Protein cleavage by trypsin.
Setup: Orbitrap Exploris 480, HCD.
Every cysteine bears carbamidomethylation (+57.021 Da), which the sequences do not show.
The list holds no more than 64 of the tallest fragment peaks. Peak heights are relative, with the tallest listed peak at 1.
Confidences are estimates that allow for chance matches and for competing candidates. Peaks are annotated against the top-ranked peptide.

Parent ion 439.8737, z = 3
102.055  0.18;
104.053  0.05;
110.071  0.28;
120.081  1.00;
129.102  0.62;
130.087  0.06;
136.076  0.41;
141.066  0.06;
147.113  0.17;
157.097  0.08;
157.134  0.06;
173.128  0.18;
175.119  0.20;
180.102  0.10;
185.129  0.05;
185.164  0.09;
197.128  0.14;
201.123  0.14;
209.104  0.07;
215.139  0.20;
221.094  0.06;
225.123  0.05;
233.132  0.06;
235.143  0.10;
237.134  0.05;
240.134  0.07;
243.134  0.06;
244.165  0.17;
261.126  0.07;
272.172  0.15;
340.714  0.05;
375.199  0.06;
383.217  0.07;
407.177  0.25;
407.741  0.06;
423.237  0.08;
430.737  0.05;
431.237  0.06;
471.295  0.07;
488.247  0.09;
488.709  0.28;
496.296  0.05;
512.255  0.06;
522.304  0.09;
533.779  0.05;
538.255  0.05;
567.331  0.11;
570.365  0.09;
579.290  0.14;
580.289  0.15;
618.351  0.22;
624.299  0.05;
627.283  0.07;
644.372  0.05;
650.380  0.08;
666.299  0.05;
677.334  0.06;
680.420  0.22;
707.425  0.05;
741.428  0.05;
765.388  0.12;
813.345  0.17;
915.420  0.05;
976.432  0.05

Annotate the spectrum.
a1: 102.055
imm. H: 110.071
imm. Y: 136.076
y1: 175.119
a2: 215.139
b2-H2O: 225.123
b2: 243.134
y3: 375.199
y7^2: 407.177
y8^2: 488.709
y4: 512.255
y5: 627.283
y7: 813.345

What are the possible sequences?
  ELVYGEDHAER: 99%

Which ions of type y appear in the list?
y1, y3, y4, y5, y7 and y8.

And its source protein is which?
Transmembrane transporter required for bacteroid development (bacA, Q1MDD2, Rhizobium johnstonii), residues 286 to 296 (not unique: other genes encoding it, 7).

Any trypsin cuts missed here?
No missed cleavages.

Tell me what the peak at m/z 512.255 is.
The signal at m/z 512.255 corresponds to y4, namely the last 4 residues (HAER), charge 1+.